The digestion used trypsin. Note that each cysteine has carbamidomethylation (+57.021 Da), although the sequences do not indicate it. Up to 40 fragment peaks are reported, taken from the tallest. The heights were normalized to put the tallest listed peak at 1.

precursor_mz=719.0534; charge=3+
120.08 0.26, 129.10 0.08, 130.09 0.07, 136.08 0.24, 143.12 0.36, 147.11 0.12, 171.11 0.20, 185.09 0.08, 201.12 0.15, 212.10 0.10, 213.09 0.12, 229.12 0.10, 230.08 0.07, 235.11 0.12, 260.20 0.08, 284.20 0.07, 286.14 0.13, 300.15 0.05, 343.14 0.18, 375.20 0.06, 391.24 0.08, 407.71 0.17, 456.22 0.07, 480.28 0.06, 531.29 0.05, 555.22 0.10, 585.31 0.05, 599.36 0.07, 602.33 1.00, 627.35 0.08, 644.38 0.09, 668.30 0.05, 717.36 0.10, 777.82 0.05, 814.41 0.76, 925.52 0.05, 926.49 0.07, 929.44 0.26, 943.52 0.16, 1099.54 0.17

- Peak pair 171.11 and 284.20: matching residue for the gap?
  Gap of 113.09 observed, consistent with residue mass 113.08 for leucine or isoleucine (L/I).

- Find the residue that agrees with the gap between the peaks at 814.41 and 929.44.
  The peaks are 115.03 apart, matching aspartate (D) with residue mass 115.03.

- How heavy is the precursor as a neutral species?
  2154.138 Da, where the mass equals 3 times (m/z − 1.00728).

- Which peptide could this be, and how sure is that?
  IGLVNFLEGIGIDPDPNMIK - high, 99%

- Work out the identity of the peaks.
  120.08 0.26 immonium F, 129.10 0.08 y1-18, 130.09 0.07 y1-17, 136.08 0.24 unassigned, 143.12 0.36 a2, 147.11 0.12 y1, 171.11 0.20 b2, 185.09 0.08 int(DP-28), 201.12 0.15 int(ID-28), 212.10 0.10 int(PN), 213.09 0.12 int(DP), 229.12 0.10 int(ID), 230.08 0.07 unassigned, 235.11 0.12 unassigned, 260.20 0.08 y2, 284.20 0.07 b3, 286.14 0.13 int(GID), 300.15 0.05 int(LEG), 343.14 0.18 int(PNM), 375.20 0.06 int(NFL), 391.24 0.08 y3, 407.71 0.17 y7^2, 456.22 0.07 unassigned, 480.28 0.06 b5-17, 531.29 0.05 unassigned, 555.22 0.10 int(PDPNM), 585.31 0.05 y5-17, 599.36 0.07 unassigned, 602.33 1.00 y5, 627.35 0.08 b6-17, 644.38 0.09 b6, 668.30 0.05 int(PDPNMI), 717.36 0.10 y6, 777.82 0.05 unassigned, 814.41 0.76 y7, 925.52 0.05 b9-18, 926.49 0.07 b9-17, 929.44 0.26 y8, 943.52 0.16 b9, 1099.54 0.17 y10

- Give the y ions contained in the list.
  y1, y2, y3, y5, y6, y7, y8 and y10.